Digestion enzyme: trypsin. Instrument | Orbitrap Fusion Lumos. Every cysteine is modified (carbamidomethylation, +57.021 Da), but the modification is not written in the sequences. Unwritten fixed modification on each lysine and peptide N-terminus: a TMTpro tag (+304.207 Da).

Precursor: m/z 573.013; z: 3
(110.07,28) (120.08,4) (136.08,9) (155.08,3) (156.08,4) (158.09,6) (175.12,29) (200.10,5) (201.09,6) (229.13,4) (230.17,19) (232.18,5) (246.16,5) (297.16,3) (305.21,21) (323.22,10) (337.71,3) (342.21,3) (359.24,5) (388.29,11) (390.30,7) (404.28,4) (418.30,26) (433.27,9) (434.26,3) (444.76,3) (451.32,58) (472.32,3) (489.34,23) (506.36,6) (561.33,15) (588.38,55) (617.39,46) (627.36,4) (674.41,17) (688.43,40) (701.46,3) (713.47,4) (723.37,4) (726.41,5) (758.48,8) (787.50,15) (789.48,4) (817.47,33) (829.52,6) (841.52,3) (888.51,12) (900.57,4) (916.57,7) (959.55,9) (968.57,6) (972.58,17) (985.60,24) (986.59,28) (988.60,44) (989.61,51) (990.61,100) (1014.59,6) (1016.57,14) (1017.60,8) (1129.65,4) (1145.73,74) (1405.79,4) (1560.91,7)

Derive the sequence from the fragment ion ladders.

Precursor m/z = 573.013, charge = 3+, neutral mass = 1716.017 Da.

y series, read from the C-terminus, beginning at water plus a proton (19.018):
y1 451.32: +432.30 = K(+304.21)
y2 588.38: +137.06 = H
y3 701.46: +113.08 = L/I
y4 758.48: +57.02 = G
y5 829.52: +71.04 = A
Remaining mass between the last y ion and MH+: 887.50 = a gap, not read here

b ladder, starting at 1.007 for a proton, read from the N-terminus:
b1 418.30: +417.29 = L/I with the terminal +304.21
b2 489.34: +71.04 = A
b3 617.39: +128.05 = Q
b4 688.43: +71.04 = A
b5 817.47: +129.04 = E
b6 888.51: +71.04 = A
b7 959.55: +71.04 = A
b8 1016.57: +57.02 = G
b9 1129.65: +113.08 = L/I
Delta mass, final b ion to full peptide (MH+ minus water): 569.36 = a mass that would fit H + K(+304.21)

Matched to LAQAEAAGLHK, 1716.018 Da calc. Telling L from I takes more than these masses.

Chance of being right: 99%
Peak identities:
451.32,y1
588.38,y2
617.39,b3
688.43,b4
817.47,b5
110.07,immonium H
418.30,b1
489.34,b2
305.21,tag ion
1016.57,b8
888.51,b6
959.55,b7
758.48,y4
390.30,a1
829.52,y5
200.10,internal AAG
1129.65,b9
789.48,a5
701.46,y3
Probably co-isolated: QQLILAR, charge 2, m/z 573.37; its peaks: y1 175.12, y2 246.16, y3 359.24, y4 472.32, b2 561.33, b3 674.41, y6 713.47, b4 787.50